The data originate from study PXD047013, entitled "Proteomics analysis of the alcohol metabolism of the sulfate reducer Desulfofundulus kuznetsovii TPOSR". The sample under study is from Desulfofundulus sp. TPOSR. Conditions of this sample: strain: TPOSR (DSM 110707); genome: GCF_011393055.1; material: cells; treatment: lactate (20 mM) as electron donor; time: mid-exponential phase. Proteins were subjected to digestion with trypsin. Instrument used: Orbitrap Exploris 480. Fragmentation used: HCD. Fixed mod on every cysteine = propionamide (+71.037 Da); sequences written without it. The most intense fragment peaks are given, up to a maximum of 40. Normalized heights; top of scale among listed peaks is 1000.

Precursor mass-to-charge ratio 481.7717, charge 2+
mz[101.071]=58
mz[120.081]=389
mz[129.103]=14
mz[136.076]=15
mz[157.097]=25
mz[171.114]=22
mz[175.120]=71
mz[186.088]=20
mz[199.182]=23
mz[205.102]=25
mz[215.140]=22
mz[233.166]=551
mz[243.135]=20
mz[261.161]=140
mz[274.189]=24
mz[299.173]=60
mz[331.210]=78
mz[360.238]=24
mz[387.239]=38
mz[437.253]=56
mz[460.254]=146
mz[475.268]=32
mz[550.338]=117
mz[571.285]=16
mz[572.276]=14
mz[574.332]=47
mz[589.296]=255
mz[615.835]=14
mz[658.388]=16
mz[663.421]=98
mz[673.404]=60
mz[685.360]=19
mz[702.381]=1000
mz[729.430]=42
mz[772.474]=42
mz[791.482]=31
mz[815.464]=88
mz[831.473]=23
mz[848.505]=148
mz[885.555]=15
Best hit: FILEEGVR
Confidence in the match: 99%
Theoretical neutral mass: 961.5233 Da | Precursor mass error: +5.8 ppm | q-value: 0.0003 | Observed mass: 961.529 Da
Ions assigned: [(175.120, "y_1"), (274.189, "y_2"), (331.210, "y_3"), (460.254, "y_4"), (589.296, "y_5"), (702.381, "y_6"), (815.464, "y_7"), (261.161, "b_2"), (571.285, "y_5-H2O"), (685.360, "y_6-NH3"), (233.166, "a_2"), (129.103, "int(GV-CO)"), (157.097, "int(GV)"), (215.140, "int(LE-CO)"), (243.135, "int(LE)"), (120.081, "immonium F")]
Probable second peptide in the scan: IGQILYVR [z=2] - b_2 171.114, b_3 299.173, y_3 437.253, y_4 550.338, y_5 663.421, y_6 791.482, y_7 848.505